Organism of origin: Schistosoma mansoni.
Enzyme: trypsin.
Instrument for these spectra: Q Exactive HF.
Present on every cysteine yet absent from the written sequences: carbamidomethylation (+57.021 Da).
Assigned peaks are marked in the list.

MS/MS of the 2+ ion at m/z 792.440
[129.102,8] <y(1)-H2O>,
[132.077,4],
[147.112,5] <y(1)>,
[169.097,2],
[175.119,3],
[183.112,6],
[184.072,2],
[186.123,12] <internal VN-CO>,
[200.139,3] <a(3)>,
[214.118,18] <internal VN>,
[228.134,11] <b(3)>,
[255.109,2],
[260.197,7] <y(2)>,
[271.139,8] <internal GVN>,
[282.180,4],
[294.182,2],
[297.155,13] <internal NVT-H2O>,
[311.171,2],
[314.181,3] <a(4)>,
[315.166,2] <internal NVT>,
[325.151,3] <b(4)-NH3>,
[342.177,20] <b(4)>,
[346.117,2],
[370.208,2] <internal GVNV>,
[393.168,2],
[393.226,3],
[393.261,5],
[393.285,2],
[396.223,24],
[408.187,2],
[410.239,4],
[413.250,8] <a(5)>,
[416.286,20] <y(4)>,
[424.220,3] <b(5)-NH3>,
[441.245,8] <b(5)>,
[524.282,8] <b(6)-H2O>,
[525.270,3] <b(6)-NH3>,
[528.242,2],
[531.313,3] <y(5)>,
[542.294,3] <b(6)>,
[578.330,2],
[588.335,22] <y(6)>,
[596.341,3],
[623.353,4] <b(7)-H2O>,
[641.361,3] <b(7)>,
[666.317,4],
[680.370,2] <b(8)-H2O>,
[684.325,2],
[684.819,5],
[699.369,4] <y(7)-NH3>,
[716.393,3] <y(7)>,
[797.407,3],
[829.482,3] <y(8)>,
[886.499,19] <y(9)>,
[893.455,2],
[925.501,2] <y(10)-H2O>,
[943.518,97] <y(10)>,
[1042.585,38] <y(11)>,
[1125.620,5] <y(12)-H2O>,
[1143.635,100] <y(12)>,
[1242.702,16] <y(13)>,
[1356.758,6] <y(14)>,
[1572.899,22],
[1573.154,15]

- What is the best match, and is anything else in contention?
  AGVNVTVGGLQGDGVLK
P(correct): 99%